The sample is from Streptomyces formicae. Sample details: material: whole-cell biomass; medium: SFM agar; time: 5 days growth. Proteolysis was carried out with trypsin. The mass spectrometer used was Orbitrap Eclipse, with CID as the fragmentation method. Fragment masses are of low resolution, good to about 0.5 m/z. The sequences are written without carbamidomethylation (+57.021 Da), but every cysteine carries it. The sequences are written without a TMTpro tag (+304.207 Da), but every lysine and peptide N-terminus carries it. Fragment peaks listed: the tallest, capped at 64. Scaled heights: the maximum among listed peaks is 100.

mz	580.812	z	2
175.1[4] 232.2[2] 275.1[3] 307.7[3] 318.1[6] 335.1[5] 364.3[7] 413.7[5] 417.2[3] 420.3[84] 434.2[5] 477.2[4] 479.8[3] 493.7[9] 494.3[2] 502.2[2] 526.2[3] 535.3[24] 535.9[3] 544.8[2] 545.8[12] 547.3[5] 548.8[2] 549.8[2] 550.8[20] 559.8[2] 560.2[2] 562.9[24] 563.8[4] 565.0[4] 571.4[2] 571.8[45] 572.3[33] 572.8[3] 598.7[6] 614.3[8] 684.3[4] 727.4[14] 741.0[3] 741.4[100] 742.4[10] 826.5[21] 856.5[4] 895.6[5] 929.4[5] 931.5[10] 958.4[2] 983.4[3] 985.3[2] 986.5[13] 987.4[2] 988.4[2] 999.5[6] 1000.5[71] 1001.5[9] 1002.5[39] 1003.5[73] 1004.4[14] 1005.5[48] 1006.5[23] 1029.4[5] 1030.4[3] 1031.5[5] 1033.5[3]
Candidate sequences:
1. DGHLVCR (0.99)
Modifications: only the fixed ones; Calculated mass: 1159.6093 Da; Precursor neutral mass: 1159.609 Da; Order not shown by the fragments: none
Matched peaks: 175.1 is y1, 318.1 is y2-NH3, 335.1 is y2, 417.2 is y3-NH3, 420.3 is b1, 434.2 is y3, 477.2 is b2, 493.7 is b6 2+, 547.3 is y4, 571.8 is precursor-H2O 2+, 614.3 is b3, 684.3 is y5, 727.4 is b4, 741.4 is y6, 742.4 is y6 13C, 826.5 is b5, 986.5 is b6, 987.4 is b6 13C